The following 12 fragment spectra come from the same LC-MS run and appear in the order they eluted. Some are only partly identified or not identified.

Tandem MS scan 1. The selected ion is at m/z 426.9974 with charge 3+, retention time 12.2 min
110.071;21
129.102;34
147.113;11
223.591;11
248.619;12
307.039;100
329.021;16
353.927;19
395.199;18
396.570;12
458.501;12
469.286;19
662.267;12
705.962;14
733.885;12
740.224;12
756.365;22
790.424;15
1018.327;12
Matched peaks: nothing assigned
Suggested sequence: unidentified

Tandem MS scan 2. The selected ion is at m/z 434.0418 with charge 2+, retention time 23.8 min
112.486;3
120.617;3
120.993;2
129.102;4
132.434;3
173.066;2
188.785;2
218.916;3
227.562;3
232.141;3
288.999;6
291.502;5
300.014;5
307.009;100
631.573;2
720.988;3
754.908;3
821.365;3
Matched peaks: nothing assigned
Suggested sequence: unidentified

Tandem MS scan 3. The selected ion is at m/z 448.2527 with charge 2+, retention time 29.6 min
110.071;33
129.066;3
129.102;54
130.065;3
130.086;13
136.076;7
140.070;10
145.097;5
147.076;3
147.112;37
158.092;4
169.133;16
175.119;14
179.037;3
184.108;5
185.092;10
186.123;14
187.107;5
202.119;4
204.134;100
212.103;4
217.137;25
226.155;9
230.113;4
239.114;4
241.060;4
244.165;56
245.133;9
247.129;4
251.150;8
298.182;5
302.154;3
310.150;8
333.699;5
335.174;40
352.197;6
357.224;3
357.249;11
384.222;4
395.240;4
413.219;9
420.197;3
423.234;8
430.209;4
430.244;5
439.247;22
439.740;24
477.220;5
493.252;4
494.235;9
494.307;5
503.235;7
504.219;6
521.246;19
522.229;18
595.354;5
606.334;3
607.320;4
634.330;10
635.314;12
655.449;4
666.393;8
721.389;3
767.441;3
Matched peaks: nothing assigned
Suggested sequence: no confident match

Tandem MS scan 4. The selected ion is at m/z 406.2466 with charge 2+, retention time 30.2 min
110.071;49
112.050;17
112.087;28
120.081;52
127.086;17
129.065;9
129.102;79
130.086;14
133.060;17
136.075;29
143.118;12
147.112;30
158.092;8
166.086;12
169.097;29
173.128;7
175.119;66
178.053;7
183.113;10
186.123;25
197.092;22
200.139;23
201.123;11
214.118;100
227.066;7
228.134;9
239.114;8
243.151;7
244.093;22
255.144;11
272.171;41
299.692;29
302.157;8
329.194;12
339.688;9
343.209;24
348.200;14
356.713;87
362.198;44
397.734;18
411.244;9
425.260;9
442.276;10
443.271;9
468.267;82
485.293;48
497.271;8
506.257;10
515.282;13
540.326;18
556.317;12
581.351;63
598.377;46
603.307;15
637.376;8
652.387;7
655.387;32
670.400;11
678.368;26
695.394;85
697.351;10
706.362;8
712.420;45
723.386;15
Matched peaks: 175.119 -> y1 +R | 272.171 -> y2 +P | 485.293 -> y4 +GR | 243.151 -> y4²⁺ | 598.377 -> y5 +I | 299.692 -> y5²⁺ | 712.420 -> y6 +N | 356.713 -> y6²⁺ | 214.118 -> b2 +VN | 540.326 -> b5 +IGR | 637.376 -> b6 +P | 158.092 -> y1-NH3 | 255.144 -> y2-NH3 | 411.244 -> y3-NH3 | 468.267 -> y4-NH3 | 581.351 -> y5-NH3 | 695.394 -> y6-NH3 | 348.200 -> y6-NH3²⁺ | 197.092 -> b2-NH3 | 186.123 -> a2 | 397.734 -> precursor-NH3²⁺ | 200.139 -> internal-NI-CO | 228.134 -> internal-NI | 112.087 -> immonium R-NH3
Suggested sequence: VNIGRPR, 0.80

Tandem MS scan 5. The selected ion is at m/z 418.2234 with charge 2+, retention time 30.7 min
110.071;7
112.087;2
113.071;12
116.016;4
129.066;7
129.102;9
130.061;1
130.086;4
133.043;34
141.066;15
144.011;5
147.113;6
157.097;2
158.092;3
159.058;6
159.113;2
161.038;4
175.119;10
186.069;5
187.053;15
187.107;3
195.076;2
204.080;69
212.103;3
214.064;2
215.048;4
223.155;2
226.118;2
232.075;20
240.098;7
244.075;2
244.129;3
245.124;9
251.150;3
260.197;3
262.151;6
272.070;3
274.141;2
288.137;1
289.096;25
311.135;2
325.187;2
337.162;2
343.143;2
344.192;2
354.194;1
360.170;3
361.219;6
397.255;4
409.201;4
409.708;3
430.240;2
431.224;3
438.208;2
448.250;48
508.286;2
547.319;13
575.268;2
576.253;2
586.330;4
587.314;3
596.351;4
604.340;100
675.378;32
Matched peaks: nothing assigned
Suggested sequence: not identified
Some peaks fit a peptide that may have been co-isolated: C(+57.02)AGVSVSR (2+), giving 175.119 -> y1 | 232.075 -> b2 | 262.151 -> y2 | 289.096 -> b3 | 361.219 -> y3 | 448.250 -> y4 | 547.319 -> y5 | 604.340 -> y6 | 675.378 -> y7

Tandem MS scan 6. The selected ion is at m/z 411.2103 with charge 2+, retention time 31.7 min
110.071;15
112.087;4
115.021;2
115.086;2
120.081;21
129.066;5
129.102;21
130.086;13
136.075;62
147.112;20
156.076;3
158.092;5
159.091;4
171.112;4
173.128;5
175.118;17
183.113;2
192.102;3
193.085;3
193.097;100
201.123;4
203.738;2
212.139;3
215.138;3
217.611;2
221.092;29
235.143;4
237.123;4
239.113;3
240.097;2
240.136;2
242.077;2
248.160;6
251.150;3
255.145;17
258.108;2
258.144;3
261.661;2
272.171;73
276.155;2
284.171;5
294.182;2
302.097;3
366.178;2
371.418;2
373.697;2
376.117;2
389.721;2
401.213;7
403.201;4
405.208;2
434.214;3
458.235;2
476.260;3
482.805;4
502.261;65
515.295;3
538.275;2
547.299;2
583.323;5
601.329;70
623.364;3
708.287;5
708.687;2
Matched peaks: 175.118 -> y1 +R | 272.171 -> y2 +P | 401.213 -> y3 +E | 502.261 -> y4 +T | 601.329 -> y5 +V | 221.092 -> b2 +GY | 158.092 -> y1-NH3 | 255.145 -> y2-NH3 | 583.323 -> y5-H2O | 373.697 -> y6-H2O²⁺ | 403.201 -> b4-H2O | 193.097 -> a2 | 173.128 -> internal-VT-CO | 183.113 -> internal-VT-H2O | 201.123 -> internal-VT | 112.087 -> immonium R-NH3 | 136.075 -> immonium Y
Suggested sequence: GYVTEPR, 0.90
Modified residues: none; Matched intensity: 69%; Cleavages seen: 5 of 6; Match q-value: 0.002

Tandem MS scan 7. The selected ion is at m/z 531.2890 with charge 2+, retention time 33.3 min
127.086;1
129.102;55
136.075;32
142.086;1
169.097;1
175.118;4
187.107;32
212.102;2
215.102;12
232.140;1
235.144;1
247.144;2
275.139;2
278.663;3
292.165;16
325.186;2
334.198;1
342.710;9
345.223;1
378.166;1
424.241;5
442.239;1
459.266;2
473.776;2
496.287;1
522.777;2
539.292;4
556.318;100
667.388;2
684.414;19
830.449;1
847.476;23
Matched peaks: 175.118 -> y1 +R | 556.318 -> y5 | 278.663 -> y5²⁺ | 684.414 -> y6 +K | 342.710 -> y6²⁺ | 847.476 -> y7 +Y | 424.241 -> y7²⁺ | 473.776 -> y8²⁺ +V | 215.102 -> b2 +DV | 378.166 -> b3 +Y | 539.292 -> y5-NH3 | 667.388 -> y6-NH3 | 334.198 -> y6-NH3²⁺ | 830.449 -> y7-NH3 | 187.107 -> a2 | 522.777 -> precursor-NH3²⁺ | 292.165 -> internal-YK | 325.186 -> internal-PQV | 136.075 -> immonium Y
Suggested sequence: DVYKGPQVR, 0.70; else DVYKPGQVR, 0.15

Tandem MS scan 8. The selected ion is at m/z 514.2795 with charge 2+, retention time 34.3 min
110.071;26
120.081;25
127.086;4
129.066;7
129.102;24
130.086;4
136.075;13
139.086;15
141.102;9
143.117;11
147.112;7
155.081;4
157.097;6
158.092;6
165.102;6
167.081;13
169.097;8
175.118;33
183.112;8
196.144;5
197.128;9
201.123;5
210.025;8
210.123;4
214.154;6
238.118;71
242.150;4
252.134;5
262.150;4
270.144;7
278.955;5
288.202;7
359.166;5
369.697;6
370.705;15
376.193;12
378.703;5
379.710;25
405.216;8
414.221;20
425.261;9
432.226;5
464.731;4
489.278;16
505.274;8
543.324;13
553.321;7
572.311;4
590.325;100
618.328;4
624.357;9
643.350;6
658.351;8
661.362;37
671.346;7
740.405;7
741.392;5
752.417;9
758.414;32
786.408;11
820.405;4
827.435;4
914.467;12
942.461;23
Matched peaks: 175.118 -> y1 +R | 288.202 -> y2 +I | 543.324 -> y5 +GPT | 658.351 -> y6 +D | 786.408 -> y7 +Q | 242.150 -> b2 +QL | 158.092 -> y1-NH3 | 214.154 -> a2 | 505.274 -> precursor-H2O²⁺
Suggested sequence: QLQDGPTIR, 0.80

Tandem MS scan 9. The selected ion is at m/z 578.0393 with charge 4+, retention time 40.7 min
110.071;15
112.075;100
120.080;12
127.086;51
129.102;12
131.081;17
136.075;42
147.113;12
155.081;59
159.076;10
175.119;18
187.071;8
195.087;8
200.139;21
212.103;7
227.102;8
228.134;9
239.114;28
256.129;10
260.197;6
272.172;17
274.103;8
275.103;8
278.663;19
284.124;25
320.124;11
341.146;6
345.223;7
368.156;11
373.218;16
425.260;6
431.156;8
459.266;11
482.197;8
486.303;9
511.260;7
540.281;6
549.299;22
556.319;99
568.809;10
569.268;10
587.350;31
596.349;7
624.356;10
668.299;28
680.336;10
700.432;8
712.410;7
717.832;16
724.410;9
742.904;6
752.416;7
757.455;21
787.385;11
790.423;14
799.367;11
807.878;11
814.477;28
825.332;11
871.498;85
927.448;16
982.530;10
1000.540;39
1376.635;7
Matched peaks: nothing assigned
Suggested sequence: unassigned
Some peaks fit a peptide that may have been co-isolated: GPEGGGLTLTPR (2+), giving 155.081 -> b2 | 175.119 -> y1 | 272.172 -> y2 | 284.124 -> b3 | 341.146 -> b4 | 373.218 -> y3 | 486.303 -> y4 | 587.350 -> y5 | 700.432 -> y6 | 757.455 -> y7 | 814.477 -> y8 | 871.498 -> y9 | 1000.540 -> y10

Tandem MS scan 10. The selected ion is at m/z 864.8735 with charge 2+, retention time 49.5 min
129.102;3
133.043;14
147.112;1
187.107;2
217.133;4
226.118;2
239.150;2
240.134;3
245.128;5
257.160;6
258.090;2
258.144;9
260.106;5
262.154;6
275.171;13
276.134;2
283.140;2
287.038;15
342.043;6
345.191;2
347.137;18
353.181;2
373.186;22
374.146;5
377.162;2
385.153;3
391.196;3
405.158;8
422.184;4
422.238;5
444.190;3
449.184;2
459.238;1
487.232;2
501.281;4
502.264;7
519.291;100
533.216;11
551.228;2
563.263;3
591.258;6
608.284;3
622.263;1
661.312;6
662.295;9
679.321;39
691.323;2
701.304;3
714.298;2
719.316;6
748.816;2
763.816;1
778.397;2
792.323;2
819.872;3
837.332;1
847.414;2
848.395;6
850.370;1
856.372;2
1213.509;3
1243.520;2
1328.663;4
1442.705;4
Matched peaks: nothing assigned
Suggested sequence: unidentified

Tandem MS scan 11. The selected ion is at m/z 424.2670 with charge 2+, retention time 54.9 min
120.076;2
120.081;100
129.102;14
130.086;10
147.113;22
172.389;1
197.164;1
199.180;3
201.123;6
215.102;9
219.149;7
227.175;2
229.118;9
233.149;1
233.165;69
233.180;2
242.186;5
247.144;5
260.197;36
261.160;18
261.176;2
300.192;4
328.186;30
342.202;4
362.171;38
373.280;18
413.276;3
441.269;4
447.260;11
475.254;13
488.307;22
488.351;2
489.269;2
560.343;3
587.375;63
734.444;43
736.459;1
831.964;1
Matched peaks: 147.113 -> y1 +K | 260.197 -> y2 +L | 373.280 -> y3 +I | 488.307 -> y4 +D | 587.375 -> y5 +V | 734.444 -> y6 +F | 261.160 -> b2 +LF | 475.254 -> b4 +VD | 129.102 -> y1-H2O | 130.086 -> y1-NH3 | 242.186 -> y2-H2O | 233.165 -> a2 | 447.260 -> a4 | 199.180 -> internal-IL-CO | 201.123 -> internal-DI-CO | 215.102 -> internal-VD | 219.149 -> internal-FV-CO | 227.175 -> internal-IL | 229.118 -> internal-DI | 247.144 -> internal-FV | 328.186 -> internal-VDI | 342.202 -> internal-DIL | 362.171 -> internal-FVD | 441.269 -> internal-VDIL | 120.081 -> immonium F
Suggested sequence: LFVDILK, 0.95
Modified residues: none; Matched intensity: 96%; Cleavages seen: 6 of 6; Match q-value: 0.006

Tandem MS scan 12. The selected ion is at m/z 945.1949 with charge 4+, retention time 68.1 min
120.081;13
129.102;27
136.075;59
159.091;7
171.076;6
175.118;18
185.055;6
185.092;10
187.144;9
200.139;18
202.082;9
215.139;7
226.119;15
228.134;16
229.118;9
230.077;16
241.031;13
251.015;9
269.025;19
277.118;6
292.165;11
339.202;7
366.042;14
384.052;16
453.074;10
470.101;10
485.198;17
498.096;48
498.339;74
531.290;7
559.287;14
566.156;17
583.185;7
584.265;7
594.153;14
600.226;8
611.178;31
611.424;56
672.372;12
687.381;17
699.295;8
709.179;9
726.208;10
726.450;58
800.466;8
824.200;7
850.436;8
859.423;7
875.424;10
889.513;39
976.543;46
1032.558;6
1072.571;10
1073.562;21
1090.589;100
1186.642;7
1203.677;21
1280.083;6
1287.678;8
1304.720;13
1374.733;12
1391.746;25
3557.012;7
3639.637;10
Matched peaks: nothing assigned
Suggested sequence: unassigned

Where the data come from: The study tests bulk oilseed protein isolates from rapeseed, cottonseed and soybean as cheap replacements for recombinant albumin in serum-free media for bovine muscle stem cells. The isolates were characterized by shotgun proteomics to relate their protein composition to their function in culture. Sample conditions: organism: Brassica napus; material: rapeseed protein isolate; extract: alkaline extraction, acid precipitation, soluble at pH 7.2, ultrafiltration 3 kDa. Digestion enzyme: trypsin. How were the spectra acquired? On Orbitrap Exploris 480, using HCD.